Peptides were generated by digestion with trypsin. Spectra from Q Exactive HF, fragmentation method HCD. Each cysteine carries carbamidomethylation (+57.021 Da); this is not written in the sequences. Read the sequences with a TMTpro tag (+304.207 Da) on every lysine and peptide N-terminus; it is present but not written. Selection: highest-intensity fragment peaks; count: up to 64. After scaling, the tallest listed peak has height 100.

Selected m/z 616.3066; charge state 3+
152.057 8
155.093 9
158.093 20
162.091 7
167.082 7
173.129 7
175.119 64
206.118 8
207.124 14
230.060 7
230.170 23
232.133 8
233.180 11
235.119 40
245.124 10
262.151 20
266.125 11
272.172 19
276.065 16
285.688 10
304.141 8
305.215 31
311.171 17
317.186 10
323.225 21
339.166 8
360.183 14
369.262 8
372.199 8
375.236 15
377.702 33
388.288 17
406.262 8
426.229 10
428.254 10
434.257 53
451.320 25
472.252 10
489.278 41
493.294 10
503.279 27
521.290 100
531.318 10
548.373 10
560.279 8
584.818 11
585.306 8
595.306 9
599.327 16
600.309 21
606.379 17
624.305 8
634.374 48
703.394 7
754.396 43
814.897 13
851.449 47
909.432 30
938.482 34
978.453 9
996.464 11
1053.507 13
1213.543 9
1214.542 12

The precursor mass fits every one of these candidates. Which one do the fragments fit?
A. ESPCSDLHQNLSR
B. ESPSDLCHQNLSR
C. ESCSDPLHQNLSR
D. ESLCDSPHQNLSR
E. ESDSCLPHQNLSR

Candidate D: ESLCDSPHQNLSR. The b and y ions that match come to 8 for A, 8 for B, 8 for C, 16 for D and 11 for E.

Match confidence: 0.99
Peak assignments: y1-17 158.093 | y1 175.119 | int PH-28 207.124 | int PH 235.119 | y2-17 245.124 | y2 262.151 | int HQ 266.125 | int CD 276.065 | cleaved tag 305.215 | y3 375.236 | y6^2 377.702 | a1 406.262 | y7^2 426.229 | b1 434.257 | y4-17 472.252 | y4 489.278 | a2 493.294 | b2-18 503.279 | b2 521.290 | y5-18 599.327 | y5-17 600.309 | a3 606.379 | b3 634.374 | y6 754.396 | y7 851.449 | b5 909.432 | y8 938.482 | b6-18 978.453 | b6 996.464 | y9 1053.507 | y10 1213.543 | y10 M+1 1214.542